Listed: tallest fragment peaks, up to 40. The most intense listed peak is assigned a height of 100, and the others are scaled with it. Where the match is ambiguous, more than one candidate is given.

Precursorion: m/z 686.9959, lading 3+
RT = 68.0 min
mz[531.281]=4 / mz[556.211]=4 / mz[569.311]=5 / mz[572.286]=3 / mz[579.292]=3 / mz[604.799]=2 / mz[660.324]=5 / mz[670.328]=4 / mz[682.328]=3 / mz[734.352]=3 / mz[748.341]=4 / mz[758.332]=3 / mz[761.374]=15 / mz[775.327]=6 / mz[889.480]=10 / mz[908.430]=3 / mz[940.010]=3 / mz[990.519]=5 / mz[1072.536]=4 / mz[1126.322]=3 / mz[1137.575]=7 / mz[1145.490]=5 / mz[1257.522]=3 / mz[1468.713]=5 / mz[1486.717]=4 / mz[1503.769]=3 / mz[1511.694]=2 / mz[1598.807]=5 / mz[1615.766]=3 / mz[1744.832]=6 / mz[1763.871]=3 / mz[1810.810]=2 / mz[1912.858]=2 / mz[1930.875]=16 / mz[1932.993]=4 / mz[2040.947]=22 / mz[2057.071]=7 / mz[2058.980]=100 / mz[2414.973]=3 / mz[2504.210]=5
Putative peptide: KDAEEW[Oxidation]FFTKTEELNR (confidence 90%)
Modified residues: oxidation on W6
Elemental formula: C92H135N23O31
Mass error: -1.7 ppm
Protein: Keratin, type I cytoskeletal 14 (KRT14, P02533)
Protein's organism: Homo sapiens
Assignments: [(531.28, "y4"), (660.32, "y5"), (761.37, "y6"), (889.48, "y7"), (990.52, "y8"), (1137.58, "y9"), (1486.72, "y11"), (1615.77, "y12"), (1744.83, "y13"), (908.43, "y14^2+"), (1930.88, "y15"), (775.33, "b6"), (1468.71, "y11-H2O"), (1912.86, "y15-H2O"), (1511.69, "b12-NH3"), (2058.98, "p")]

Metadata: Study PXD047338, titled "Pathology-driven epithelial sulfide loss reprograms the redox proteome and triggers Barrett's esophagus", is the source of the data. The sample was prepared from Homo sapiens. Recorded for this sample: material: esophageal biopsy. The peptides come from proteins digested with trypsin. The measurements were made on timsTOF Pro 2.